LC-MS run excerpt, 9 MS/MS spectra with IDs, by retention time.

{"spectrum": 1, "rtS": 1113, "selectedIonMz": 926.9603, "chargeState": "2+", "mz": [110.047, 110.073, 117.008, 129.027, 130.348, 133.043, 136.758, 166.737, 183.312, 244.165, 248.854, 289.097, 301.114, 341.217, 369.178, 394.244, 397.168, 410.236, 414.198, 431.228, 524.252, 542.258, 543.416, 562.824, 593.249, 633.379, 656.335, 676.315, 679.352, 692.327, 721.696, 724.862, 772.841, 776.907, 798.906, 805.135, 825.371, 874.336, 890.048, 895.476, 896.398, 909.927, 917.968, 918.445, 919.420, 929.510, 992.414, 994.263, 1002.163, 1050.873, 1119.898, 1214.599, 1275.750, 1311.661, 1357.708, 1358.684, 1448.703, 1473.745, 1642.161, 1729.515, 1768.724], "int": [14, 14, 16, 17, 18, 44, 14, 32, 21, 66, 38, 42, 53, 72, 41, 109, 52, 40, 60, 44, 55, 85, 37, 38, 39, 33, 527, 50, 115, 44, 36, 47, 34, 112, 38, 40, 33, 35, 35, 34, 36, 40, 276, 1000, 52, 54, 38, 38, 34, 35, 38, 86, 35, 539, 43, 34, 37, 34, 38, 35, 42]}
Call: QGDLQPPAKPEQGSSASR 90%
Formula: C76H125N25O29 | Calculated monoisotopic mass: 1851.9075 Da | Error: -0.8 ppm | Neutral mass: 1851.906 Da | Residues the ladder does not order: Q1-D3, P7-E11, Q12-R18
Fragment ions: {"1311.661": "y13", "656.335": "y13(2+)", "776.907": "y15(2+)", "394.244": "internal PPAK", "1214.599": "y12", "542.258": "b5", "414.198": "b4", "524.252": "b5-18", "301.114": "b3", "397.168": "b4-17", "692.327": "y7"}

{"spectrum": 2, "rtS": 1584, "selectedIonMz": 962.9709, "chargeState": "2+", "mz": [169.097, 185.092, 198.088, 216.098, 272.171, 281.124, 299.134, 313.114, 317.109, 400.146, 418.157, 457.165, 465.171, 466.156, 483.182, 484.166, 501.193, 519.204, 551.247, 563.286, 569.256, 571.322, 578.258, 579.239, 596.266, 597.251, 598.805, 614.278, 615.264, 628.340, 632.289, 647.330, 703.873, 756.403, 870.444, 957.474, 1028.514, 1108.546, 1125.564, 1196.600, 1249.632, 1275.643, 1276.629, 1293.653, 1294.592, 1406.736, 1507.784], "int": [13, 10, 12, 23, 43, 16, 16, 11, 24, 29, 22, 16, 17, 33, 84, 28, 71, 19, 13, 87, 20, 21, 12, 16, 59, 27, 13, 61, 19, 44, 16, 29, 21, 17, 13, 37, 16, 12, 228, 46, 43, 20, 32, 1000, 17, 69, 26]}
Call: SDNTTLPAPASNQGPTTPR 99%
Formula: C79H129N25O31 | Calculated monoisotopic mass: 1923.9286 Da | Error: -0.7 ppm | Neutral mass: 1923.927 Da | Residues the ladder does not order: S1-N3, P15-T17, P18-R19
Fragment ions: {"1293.653": "y13", "1125.564": "y11", "563.286": "y11(2+)", "501.193": "b5-18", "1406.736": "y14", "614.278": "b6-18", "1196.600": "y12", "628.340": "y6", "272.171": "y2", "957.474": "y9", "1276.629": "y13-17", "647.330": "y13(2+)", "400.146": "b4-18", "1507.784": "y15", "317.109": "b3", "216.098": "internal NT", "418.157": "b4", "703.873": "y14(2+)", "571.322": "y5", "1275.643": "y13-18", "519.204": "b5", "615.264": "b6-17", "756.403": "y7", "632.289": "b6", "1028.514": "y10", "169.097": "internal PA", "598.805": "y12(2+)", "870.444": "y8", "198.088": "internal NT-18", "1108.546": "y11-17"}

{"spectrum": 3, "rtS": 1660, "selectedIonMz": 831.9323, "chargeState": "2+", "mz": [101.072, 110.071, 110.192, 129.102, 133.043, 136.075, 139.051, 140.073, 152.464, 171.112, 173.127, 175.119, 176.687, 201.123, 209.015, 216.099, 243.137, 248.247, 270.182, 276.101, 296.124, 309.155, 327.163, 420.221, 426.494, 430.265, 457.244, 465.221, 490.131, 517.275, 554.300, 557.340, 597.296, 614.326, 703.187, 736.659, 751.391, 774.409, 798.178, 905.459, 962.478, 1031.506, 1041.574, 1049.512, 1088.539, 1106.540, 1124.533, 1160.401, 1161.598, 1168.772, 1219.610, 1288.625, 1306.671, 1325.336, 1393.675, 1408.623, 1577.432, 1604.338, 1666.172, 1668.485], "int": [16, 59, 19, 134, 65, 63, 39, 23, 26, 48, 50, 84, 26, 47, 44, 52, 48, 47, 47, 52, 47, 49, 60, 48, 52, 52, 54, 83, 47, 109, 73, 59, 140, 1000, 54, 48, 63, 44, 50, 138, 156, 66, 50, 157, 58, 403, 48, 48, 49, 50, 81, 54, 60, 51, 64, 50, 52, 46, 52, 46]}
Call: VGLSSLGSGPGHPPSGTR 99%
Formula: C70H115N23O24 | Calculated monoisotopic mass: 1661.8485 Da | Error: +0.9 ppm | Neutral mass: 1661.850 Da | Residues the ladder does not order: V1-L3, P10-G11, S15-T17
Fragment ions: {"614.326": "y6", "1106.540": "y12", "1049.512": "y11", "962.478": "y10", "597.296": "y6-17", "905.459": "y9", "129.102": "a2", "517.275": "y5", "175.119": "y1", "1219.610": "y13", "1031.506": "y11-18", "1393.675": "y15", "751.391": "y7", "1306.671": "y14", "557.340": "b6", "110.071": "imm H", "1088.539": "y12-18", "1288.625": "y14-18", "173.127": "internal LS-28", "420.221": "y4", "171.112": "internal GL", "201.123": "internal LS", "270.182": "b3"}

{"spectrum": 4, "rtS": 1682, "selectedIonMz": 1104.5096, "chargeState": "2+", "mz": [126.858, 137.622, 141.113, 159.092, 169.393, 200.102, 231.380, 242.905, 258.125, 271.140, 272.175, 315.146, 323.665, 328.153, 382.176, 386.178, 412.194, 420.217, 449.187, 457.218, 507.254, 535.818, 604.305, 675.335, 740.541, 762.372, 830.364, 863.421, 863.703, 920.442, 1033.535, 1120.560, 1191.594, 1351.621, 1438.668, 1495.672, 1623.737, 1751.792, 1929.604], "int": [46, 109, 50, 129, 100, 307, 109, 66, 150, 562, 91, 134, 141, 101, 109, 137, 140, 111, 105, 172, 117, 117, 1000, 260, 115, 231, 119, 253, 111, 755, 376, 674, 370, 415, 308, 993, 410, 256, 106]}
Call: AQAWQQGSC(cam)ASLGTSAPSSASR 99%
Formula: C89H142N30O34S | Calculated monoisotopic mass: 2207.0025 Da | Error: +1.0 ppm | Neutral mass: 2207.005 Da | Residues the ladder does not order: A1-Q2, S19-R22
Fragment ions: {"604.305": "y6", "1495.672": "y16", "920.442": "y10", "1120.560": "y12", "271.140": "b3", "1351.621": "y14", "1623.737": "y17", "1033.535": "y11", "1191.594": "y13", "1438.668": "y15", "200.102": "b2", "675.335": "y7", "1751.792": "y18", "863.421": "y9", "762.372": "y8", "457.218": "b4", "258.125": "internal AW", "386.178": "internal QAW", "315.146": "internal WQ", "159.092": "imm W", "507.254": "y5", "420.217": "y4"}

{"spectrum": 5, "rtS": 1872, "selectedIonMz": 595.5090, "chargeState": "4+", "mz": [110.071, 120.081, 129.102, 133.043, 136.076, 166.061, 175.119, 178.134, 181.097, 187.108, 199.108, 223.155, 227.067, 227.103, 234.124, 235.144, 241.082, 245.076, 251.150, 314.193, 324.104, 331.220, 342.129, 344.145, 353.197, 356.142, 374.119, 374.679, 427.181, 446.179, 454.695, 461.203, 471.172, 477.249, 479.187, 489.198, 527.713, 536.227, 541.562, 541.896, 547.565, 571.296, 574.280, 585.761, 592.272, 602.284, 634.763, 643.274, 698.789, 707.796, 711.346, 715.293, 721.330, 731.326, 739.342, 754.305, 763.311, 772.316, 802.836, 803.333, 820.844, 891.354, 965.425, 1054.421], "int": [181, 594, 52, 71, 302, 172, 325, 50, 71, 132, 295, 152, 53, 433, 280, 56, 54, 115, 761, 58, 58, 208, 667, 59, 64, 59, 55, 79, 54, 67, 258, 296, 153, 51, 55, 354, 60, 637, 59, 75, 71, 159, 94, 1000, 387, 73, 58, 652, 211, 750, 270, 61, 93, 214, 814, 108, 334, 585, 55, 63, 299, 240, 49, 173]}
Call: LHPEDFPEEDVYC(cam)C(cam)GAERR 99%
Formula: C100H147N29O35S2 | Calculated monoisotopic mass: 2378.0056 Da | Error: +0.6 ppm | Neutral mass: 2378.007 Da | Residues the ladder does not order: L1-H2, P3-E4, C14-E17
Fragment ions: {"585.761": "y9(2+)", "739.342": "b6", "251.150": "b2", "707.796": "y11(2+)", "342.129": "internal PED", "643.274": "y10(2+)", "536.227": "y8(2+)", "120.081": "imm F", "772.316": "y12(2+)", "227.103": "internal PE", "592.272": "b5", "489.198": "internal PEDF", "763.311": "y12-18(2+)", "175.119": "y1", "136.076": "imm Y", "820.844": "y13(2+)", "199.108": "internal PE-28", "711.346": "a6", "454.695": "y7(2+)", "891.354": "y7-17", "731.326": "y6-17", "698.789": "y11-18(2+)", "331.220": "y2", "110.071": "imm H", "1054.421": "y8-17", "571.296": "y5-17", "471.172": "internal PEED", "223.155": "a2", "245.076": "internal ED", "721.330": "b6-18", "374.679": "y6(2+)", "133.043": "imm C(cam)", "547.565": "y13(3+)", "446.179": "y7-17(2+)", "715.293": "internal PEDFPE", "527.713": "y8-17(2+)", "344.145": "internal EDV", "324.104": "internal YC(cam)", "634.763": "y10-17(2+)", "314.193": "y2-17", "479.187": "internal HPED", "374.119": "internal EED", "227.067": "internal ED-18", "477.249": "b4"}

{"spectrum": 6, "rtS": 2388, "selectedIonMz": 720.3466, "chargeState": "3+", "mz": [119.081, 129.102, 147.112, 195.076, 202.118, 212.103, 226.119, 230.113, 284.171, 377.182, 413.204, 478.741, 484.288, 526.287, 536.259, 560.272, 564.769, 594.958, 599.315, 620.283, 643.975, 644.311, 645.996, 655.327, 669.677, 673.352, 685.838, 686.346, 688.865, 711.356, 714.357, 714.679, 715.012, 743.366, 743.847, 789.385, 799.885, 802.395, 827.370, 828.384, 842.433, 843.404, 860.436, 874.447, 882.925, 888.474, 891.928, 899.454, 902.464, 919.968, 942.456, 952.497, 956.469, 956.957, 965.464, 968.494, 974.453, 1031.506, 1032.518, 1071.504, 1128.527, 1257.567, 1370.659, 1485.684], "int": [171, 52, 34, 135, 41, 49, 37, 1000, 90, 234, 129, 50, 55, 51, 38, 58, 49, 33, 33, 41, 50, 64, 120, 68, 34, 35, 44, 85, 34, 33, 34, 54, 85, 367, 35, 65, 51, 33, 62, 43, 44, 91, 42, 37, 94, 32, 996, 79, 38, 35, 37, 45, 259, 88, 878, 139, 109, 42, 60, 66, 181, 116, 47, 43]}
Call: TQFPSLDIEGDGGVGSDTVHK 99%
Formula: C92H143N25O35 | Calculated monoisotopic mass: 2158.0178 Da | Error: +0.1 ppm | Neutral mass: 2158.018 Da | Residues the ladder does not order: T1-Q2, T18-V19
Fragment ions: {"230.113": "b2", "891.928": "y18(2+)", "965.464": "y19(2+)", "743.366": "y7", "956.469": "y10", "377.182": "b3", "1128.527": "y12", "413.204": "y8-17(2+)", "1257.567": "y13", "882.925": "y18-18(2+)", "843.404": "y17(2+)", "284.171": "y2", "956.957": "y19-17(2+)", "715.012": "parent-17(3+)+i", "686.346": "y6", "899.454": "y9", "655.327": "internal PSLDIE", "1071.504": "y11", "789.385": "b7", "644.311": "y19(3+)+i", "484.288": "y4", "714.679": "parent-17(3+)", "129.102": "y1-18", "526.287": "internal PSLDI", "799.885": "y16(2+)", "478.741": "y10(2+)", "643.975": "y19(3+)", "212.103": "b2-18", "564.769": "y12(2+)", "1370.659": "y14", "842.433": "y8", "685.838": "y14(2+)", "1485.684": "y15", "1031.506": "b9", "202.118": "a2", "620.283": "y13-18(2+)", "536.259": "y11(2+)", "902.464": "b8", "147.112": "y1", "599.315": "y5", "594.958": "y18(3+)"}

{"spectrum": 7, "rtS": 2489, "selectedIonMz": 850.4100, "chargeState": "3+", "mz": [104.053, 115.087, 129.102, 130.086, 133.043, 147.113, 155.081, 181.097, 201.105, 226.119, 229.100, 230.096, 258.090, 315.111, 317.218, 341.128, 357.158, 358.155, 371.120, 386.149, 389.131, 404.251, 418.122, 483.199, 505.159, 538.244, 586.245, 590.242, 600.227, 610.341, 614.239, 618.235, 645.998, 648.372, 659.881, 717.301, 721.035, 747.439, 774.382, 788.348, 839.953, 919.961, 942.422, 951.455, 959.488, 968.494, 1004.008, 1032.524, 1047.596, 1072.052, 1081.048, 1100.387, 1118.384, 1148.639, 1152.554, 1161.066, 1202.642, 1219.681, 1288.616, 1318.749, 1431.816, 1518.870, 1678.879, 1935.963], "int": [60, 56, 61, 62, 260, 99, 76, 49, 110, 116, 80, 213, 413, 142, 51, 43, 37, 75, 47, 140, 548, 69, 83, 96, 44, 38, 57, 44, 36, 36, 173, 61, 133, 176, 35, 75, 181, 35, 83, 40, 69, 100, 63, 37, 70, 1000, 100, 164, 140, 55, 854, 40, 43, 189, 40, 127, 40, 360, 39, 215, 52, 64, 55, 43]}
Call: MPC(cam)PGAPC(cam)C(cam)SLVATGSRVPFSGLK 99%
Formula: C108H177N31O32S4 | Calculated monoisotopic mass: 2548.2059 Da | Error: +0.9 ppm | Neutral mass: 2548.208 Da | Residues the ladder does not order: M1-P2, G15-R17, P19-F20, G22-L23
Fragment ions: {"968.494": "y18(2+)", "1081.048": "y21(2+)", "389.131": "b3", "258.090": "internal PC(cam)", "1219.681": "y12", "133.043": "imm C(cam)", "1318.749": "y13", "230.096": "internal PC(cam)-28", "1148.639": "y11", "721.035": "y21(3+)", "648.372": "y6", "614.239": "b6", "1032.524": "y20(2+)", "315.111": "internal C(cam)PG", "386.149": "internal C(cam)PGA", "1047.596": "y10", "1161.066": "y22(2+)", "226.119": "internal PGA", "201.105": "a2", "1004.008": "y19(2+)", "919.961": "y17(2+)", "147.113": "y1", "483.199": "internal PC(cam)PGA", "418.122": "internal PC(cam)C(cam)", "774.382": "y22(3+)", "229.100": "b2", "155.081": "internal PG", "717.301": "internal PC(cam)C(cam)SLV", "959.488": "y18-18(2+)", "839.953": "y16(2+)", "404.251": "y4", "1518.870": "y15", "942.422": "b18-18(2+)", "130.086": "y1-17", "129.102": "y1-18", "618.235": "internal PC(cam)C(cam)SL", "104.053": "imm M", "586.245": "a6", "1678.879": "y16", "1072.052": "y21-18(2+)", "1431.816": "y14", "317.218": "y3", "371.120": "b3-18", "1118.384": "b10", "1935.963": "y18", "1152.554": "y22-17(2+)", "1202.642": "y12-17", "1100.387": "b10-18", "610.341": "y12(2+)", "747.439": "y7", "659.881": "y13(2+)"}

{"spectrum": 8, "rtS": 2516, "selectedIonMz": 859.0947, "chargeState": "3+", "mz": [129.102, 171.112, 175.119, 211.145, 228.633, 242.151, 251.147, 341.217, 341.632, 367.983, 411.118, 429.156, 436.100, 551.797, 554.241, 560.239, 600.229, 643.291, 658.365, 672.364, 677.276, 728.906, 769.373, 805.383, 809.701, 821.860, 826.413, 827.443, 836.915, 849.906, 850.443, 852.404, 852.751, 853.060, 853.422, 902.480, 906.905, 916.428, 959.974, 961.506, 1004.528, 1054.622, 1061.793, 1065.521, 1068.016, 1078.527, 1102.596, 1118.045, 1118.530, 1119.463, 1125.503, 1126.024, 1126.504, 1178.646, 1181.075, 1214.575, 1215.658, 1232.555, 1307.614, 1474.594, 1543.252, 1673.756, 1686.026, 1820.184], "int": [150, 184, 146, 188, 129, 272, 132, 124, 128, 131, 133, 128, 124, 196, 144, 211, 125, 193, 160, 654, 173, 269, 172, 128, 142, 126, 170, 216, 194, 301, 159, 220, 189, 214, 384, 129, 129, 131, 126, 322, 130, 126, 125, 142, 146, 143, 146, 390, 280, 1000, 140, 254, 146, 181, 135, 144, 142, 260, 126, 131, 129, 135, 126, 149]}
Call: AVAVTHSLWHLQIPVDC(cam)QAC(cam)NR 90%
Formula: C111H175N35O32S2 | Calculated monoisotopic mass: 2574.2584 Da | Error: +1.5 ppm | Neutral mass: 2574.262 Da | Residues the ladder does not order: A1-V2, T5-H10, P14-N21
Fragment ions: {"1119.463": "y9", "672.364": "b12(2+)", "1118.045": "y18(2+)", "853.422": "parent-17(3+)", "242.151": "b3", "728.906": "b13(2+)", "1232.555": "y10", "560.239": "y9(2+)", "551.797": "b10(2+)", "171.112": "b2", "175.119": "y1", "1102.596": "b10", "1215.658": "b11", "341.217": "b4"}

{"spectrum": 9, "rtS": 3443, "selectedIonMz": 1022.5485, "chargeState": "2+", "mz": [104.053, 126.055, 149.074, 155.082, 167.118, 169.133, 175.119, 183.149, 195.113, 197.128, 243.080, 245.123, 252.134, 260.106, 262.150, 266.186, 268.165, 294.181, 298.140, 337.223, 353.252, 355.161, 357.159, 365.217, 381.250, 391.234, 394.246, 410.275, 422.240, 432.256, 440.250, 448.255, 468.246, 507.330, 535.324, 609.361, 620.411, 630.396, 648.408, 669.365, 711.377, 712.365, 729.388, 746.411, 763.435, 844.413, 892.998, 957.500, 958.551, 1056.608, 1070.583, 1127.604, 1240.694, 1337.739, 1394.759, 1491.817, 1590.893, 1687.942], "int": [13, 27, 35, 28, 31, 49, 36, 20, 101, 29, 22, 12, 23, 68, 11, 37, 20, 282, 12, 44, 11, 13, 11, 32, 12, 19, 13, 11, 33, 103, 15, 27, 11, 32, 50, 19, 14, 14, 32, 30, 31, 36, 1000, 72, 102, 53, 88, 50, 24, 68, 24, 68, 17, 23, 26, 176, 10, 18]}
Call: MQPPVPGPLGLLDPAEGLSR 99%
Formula: C91H150N24O27S | Calculated monoisotopic mass: 2043.0823 Da | Error: +0.1 ppm | Neutral mass: 2043.082 Da | Residues the ladder does not order: M1-Q2, P14-E16, G17-L18
Fragment ions: {"729.388": "y7", "294.181": "internal PPV", "1491.817": "y15", "432.256": "y4", "195.113": "internal PP", "892.998": "y18(2+)", "746.411": "y15(2+)", "1127.604": "y11", "260.106": "b2", "844.413": "y8", "957.500": "y9", "535.324": "internal PGPLGL", "169.133": "internal PV-28", "712.365": "y7-17", "175.119": "y1", "422.240": "internal QPPV", "365.217": "internal PGPL", "711.377": "y7-18", "167.118": "internal PP-28", "197.128": "internal PV", "155.082": "internal PG", "448.255": "internal PPVPG", "1394.759": "y14", "1070.583": "y10", "252.134": "internal PGP", "1337.739": "y13", "243.080": "b2-17", "268.165": "internal GPL", "609.361": "internal PLGLLD", "391.234": "internal PPVP", "1687.942": "y17", "1240.694": "y12", "104.053": "imm M", "355.161": "internal PAEG", "298.140": "internal PAE", "245.123": "y2-17", "381.250": "internal PLGL", "468.246": "internal PAEGL", "357.159": "b3", "262.150": "y2", "1590.893": "y16"}

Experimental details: The sample: run type: standard. Fragmentation by HCD. The peptides are synthetic standards.